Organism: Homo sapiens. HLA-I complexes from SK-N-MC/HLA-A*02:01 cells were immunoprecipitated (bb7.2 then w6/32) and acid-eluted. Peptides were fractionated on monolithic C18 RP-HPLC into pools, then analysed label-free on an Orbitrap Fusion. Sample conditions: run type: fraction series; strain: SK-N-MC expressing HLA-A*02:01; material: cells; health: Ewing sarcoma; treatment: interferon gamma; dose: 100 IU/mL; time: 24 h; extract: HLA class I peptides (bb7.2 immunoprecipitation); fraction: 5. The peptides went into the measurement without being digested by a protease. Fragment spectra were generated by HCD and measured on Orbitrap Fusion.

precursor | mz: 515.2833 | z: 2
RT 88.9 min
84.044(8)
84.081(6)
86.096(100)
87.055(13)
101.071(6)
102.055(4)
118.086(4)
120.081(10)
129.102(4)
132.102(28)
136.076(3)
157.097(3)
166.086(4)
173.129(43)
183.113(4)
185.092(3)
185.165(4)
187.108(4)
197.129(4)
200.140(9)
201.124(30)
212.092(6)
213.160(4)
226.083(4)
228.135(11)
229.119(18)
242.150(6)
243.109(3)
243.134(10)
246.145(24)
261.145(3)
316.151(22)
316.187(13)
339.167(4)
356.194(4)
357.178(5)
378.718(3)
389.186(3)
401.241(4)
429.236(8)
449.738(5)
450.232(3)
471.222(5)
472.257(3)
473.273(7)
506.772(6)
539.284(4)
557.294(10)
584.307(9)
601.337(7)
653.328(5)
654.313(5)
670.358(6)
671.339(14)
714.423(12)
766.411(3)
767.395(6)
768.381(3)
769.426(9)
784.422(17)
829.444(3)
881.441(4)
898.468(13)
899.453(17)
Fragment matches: 84.044 [Imm-Q-17] | 86.096 [Imm-L/I] | 87.055 [Imm-N] | 101.071 [Imm-Q] | 132.102 [y1] | 173.129 [a2] | 183.113 [b2-18] | 201.124 [b2] | 228.135 [y2-18] | 229.119 [y2-17] | 242.150 [internal LQ] | 243.109 [internal QN] | 246.145 [y2] | 316.151 [b3] | 356.194 [internal LQN] | 357.178 [internal DLQ] | 401.241 [a4] | 429.236 [b4] | 471.222 [internal DLQN] | 473.273 [y4] | 506.772 [precursor-17^2] | 539.284 [b5-18] | 557.294 [b5] | 584.307 [y5-17] | 601.337 [y5] | 653.328 [b6-18] | 654.313 [b6-17] | 671.339 [b6] | 714.423 [y6] | 766.411 [b7-18] | 767.395 [b7-17] | 784.422 [b7] | 829.444 [y7] | 881.441 [b8-17] | 898.468 [b8]
Best match: SLDLQNINL
Estimated probability: 99%
Other contenders: none in contention
Molecular formula: C44H76N12O16
Share of listed intensity explained: 75%
Source protein: Voltage-dependent T-type calcium channel subunit alpha-1I (CACNA1I, Q9P0X4)
Position in protein: 166-174
Precursor neutral mass: 1028.552 Da